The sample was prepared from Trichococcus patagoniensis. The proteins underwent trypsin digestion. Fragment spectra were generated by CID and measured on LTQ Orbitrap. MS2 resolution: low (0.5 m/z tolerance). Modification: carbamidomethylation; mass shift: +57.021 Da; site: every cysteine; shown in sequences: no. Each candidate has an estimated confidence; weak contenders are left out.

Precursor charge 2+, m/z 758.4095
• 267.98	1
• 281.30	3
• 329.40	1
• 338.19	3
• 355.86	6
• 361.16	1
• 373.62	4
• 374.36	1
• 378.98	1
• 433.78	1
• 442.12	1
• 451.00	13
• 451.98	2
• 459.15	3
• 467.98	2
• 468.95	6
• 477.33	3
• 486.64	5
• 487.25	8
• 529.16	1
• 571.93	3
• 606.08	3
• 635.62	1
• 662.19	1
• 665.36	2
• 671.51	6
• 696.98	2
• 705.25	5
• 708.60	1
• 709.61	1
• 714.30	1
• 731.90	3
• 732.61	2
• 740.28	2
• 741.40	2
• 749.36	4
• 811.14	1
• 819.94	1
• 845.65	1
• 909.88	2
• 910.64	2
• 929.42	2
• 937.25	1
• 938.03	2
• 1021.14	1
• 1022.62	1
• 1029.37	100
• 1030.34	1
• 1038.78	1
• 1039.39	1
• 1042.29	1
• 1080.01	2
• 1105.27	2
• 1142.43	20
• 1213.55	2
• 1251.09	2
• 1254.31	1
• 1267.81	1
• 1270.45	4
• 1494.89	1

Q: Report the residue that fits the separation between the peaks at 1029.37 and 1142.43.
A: It works out to 113.06, which fits leucine or isoleucine (L/I) (residue mass 113.08).

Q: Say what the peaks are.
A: 477.33: y4; 606.08: y5 +E; 705.25: y6 +V; 1029.37: y9 +PLN; 1142.43: y10 +L; 571.93: y10(2+); 1270.45: y12 +GA; 671.51: y13(2+) +A; 487.25: b6; 355.86: b5-H2O; 468.95: b6-H2O; 749.36: precursor-H2O(2+); 1030.34: y9 M+1

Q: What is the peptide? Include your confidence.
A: SSAGALPLNVETQTK
Conf.: near certain

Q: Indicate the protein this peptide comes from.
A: L-cystine uptake protein TcyP (C8U37_104119, A0A2T5INS3), residues 308 to 322.

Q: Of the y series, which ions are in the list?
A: y4, y5, y6, y9, y10, y12 and y13.